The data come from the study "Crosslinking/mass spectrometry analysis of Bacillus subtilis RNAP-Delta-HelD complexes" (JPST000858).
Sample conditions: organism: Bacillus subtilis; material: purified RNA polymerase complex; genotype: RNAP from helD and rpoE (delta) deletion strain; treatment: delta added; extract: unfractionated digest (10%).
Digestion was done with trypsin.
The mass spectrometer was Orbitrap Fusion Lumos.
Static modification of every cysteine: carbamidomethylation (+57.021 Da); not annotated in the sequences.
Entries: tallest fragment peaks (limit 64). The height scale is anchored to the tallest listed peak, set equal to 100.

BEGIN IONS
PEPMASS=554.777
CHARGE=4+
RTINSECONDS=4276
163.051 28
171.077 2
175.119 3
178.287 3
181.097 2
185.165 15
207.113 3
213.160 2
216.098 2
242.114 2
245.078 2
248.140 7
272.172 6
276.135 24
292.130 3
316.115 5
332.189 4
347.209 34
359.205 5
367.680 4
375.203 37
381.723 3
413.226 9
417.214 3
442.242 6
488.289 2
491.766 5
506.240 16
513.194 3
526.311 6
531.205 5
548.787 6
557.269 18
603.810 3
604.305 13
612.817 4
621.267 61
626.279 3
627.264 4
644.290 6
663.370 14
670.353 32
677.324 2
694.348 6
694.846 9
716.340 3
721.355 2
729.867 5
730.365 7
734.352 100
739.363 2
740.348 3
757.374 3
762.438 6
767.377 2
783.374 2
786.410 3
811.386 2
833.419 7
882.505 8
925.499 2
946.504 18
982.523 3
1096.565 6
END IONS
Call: NTDEALLAYQNGYVHLHTR picked at isotope +1
P(correct): 85%
Modifications: none; Theoretical neutral mass: 2214.0818 Da; Measured neutral mass: 2215.079 Da (M+1 peak)
Identified fragments: 663.37 = y5, 604.31 = y10-NH3++, 694.85 = y11++ iso1, 413.23 = y3, 730.37 = y12++ iso1, 762.44 = y6, 526.31 = y4, 548.79 = y9++, 694.35 = y11++, 644.29 = b6, 1096.57 = y9, 316.12 = internal DEA, 491.77 = y8++, 729.87 = y12++, 531.21 = b5, 612.82 = y10++, 627.26 = b6-NH3, 332.19 = y5++, 626.28 = b6-H2O, 175.12 = y1, 603.81 = y10-H2O++, 740.35 = b7-NH3, 786.41 = y13++, 982.52 = y8, 757.37 = b7, 381.72 = y6++, 513.19 = b5-H2O, 811.39 = b8-NH3, 739.36 = b7-H2O, 721.36 = y12-NH3++, 925.50 = y7, 216.10 = b2